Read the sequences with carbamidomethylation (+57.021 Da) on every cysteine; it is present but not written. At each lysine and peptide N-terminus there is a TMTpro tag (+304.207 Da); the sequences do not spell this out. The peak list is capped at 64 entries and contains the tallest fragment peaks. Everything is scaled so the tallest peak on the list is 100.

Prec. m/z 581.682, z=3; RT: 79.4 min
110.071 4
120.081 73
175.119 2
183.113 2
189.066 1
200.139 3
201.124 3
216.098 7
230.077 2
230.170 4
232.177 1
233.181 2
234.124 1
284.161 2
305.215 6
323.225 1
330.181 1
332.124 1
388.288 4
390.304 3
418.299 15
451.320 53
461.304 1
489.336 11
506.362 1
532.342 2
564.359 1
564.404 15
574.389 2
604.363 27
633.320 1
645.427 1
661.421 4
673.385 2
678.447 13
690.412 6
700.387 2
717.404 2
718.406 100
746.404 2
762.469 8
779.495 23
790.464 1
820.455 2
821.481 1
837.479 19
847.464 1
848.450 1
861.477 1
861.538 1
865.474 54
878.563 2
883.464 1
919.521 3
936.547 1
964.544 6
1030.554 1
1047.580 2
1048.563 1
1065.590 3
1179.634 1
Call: LADNFVTNIK
Assignment confidence: 0.99
Calculated monoisotopic mass: 1742.0224 Da; Cleavages seen: 9 of 9; Organism: Rattus norvegicus; Neutral mass: 1742.024 Da; Residues the ladder does not order: none
Ion assignments: 120.081 imm(F), 183.113 internal VT-H2O, 201.124 internal VT, 216.098 internal TN, 230.077 internal DN, 305.215 whole tag, 390.304 a1, 418.299 b1, 451.320 y1, 489.336 b2, 564.404 y2, 604.363 b3, 661.421 y3-NH3, 678.447 y3, 690.412 a4, 718.406 b4, 762.469 y4-NH3, 779.495 y4, 837.479 a5, 847.464 b5-H2O, 848.450 b5-NH3, 861.538 y5-NH3, 865.474 b5, 878.563 y5, 936.547 a6, 964.544 b6, 1047.580 b7-H2O, 1048.563 b7-NH3, 1065.590 b7, 1179.634 b8

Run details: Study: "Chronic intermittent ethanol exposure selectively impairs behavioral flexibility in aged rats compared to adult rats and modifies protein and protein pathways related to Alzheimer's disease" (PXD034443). Derived from Rattus norvegicus. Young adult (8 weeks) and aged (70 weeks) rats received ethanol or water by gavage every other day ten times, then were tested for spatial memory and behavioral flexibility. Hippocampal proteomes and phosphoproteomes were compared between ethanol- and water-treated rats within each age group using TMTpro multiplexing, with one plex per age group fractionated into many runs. The sample: material: hippocampus; time: young adult (8 weeks old at start); tmt mix: ethanol gavage and water gavage rats; fraction: 11. Cleaved with trypsin. Data acquired on Q Exactive HF.